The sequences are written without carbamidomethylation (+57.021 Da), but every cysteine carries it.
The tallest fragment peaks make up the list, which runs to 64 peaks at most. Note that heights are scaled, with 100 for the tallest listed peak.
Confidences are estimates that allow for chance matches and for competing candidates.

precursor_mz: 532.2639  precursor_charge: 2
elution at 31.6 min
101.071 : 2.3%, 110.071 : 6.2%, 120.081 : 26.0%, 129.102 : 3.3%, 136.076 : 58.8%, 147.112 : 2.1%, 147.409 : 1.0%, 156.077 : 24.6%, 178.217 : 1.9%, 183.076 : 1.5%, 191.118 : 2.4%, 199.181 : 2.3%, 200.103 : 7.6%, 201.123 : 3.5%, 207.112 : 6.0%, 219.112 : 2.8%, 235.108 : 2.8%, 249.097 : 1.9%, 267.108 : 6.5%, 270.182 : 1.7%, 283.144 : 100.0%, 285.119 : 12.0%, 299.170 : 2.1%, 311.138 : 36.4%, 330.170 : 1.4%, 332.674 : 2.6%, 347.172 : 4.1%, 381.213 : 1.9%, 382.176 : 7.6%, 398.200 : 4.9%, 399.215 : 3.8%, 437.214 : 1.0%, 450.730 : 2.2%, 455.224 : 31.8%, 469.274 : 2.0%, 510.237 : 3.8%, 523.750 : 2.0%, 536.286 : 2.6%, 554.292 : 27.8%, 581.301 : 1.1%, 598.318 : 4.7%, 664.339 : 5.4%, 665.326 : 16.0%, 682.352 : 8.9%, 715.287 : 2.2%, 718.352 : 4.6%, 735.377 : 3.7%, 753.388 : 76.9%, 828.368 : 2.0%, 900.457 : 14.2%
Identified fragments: 156.077 -> y1 +H; 285.119 -> y2 +E; 398.200 -> y3 +L; 455.224 -> y4 +G; 554.292 -> y5 +V; 682.352 -> y6 +Q; 753.388 -> y7 +A; 900.457 -> y8 +F; 450.730 -> y8^2+; 311.138 -> b2 +YF; 382.176 -> b3 +A; 510.237 -> b4 +Q; 267.108 -> y2-H2O; 437.214 -> y4-H2O; 219.112 -> y4-H2O^2+; 536.286 -> y5-H2O; 664.339 -> y6-H2O; 665.326 -> y6-NH3; 332.674 -> y6-H2O^2+; 735.377 -> y7-H2O; 283.144 -> a2; 523.750 -> precursor-NH3^2+; 200.103 -> int(AQ); 270.182 -> int(VGL); 299.170 -> int(AQV); 347.172 -> int(FAQ); 101.071 -> imm. Q; 110.071 -> imm. H; 120.081 -> imm. F; 136.076 -> imm. Y
Assignment: YFAQVGLEH
Estimated confidence: almost certain
Modifications: none; Theoretical neutral mass: 1062.5134 Da; Explained intensity: 91%; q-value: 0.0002; Specificity: one end was not made by the enzyme

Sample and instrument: Sample details: run type: standard; material: synthetic tryptic peptide pool. Peptides were fragmented with HCD and the spectra were recorded on Orbitrap Fusion ETD. Sample: chemically synthesised peptides.